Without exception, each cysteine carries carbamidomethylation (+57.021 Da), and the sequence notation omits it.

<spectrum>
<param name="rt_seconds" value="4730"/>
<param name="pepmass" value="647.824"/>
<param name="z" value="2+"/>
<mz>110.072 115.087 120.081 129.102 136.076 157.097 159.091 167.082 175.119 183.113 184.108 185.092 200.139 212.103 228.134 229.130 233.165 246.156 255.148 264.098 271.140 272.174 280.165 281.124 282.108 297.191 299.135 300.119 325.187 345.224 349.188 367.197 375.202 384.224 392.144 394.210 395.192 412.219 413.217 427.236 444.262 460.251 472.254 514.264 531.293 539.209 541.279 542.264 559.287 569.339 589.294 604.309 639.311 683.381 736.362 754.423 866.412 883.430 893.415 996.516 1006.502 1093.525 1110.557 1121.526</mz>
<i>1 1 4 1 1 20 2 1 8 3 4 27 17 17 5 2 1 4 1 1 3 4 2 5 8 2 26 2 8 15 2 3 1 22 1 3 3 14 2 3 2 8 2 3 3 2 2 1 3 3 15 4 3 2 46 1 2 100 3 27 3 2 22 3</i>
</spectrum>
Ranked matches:
1) SPNIFFEDVAR, probability 0.99
Modifications: none | Chemical formula: C59H87N15O18 | Backbone bonds with an ion: 10 of 10 | Neutral mass: 1293.633 Da | Stretches of unproven order: none
Assignments: y7 883.43, y6 736.36, y8 996.52, b2 185.09, b3 299.14, y9 1110.56, a4 384.22, a2 157.10, internal NI-28 200.14, internal PN 212.10, y5 589.29, y3 345.22, b4 412.22, y4 460.25, y1 175.12, internal PNI 325.19, b3-17 282.11, b3-18 281.12, internal NI 228.13, internal PN-28 184.11, immonium F 120.08, y10^2+ 604.31, y2 246.16, prec-17^2+ 639.31, a5 531.29, b5 559.29, b4-17 395.19, a3 271.14, b4-18 394.21, y2-17 229.13, y9-17 1093.53, internal FFED 539.21, b5-18 541.28, y7-17 866.41, internal PNIF 472.25, b2-18 167.08, b5-17 542.26, internal FED 392.14, internal NIF 375.20

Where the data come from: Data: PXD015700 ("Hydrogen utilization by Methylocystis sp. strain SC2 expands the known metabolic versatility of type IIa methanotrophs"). Sample organism: Methylocystis hydrogenophila. Experimental condition: strain: SC2; material: cells. enzyme=trypsin. The measurements were made on Q Exactive.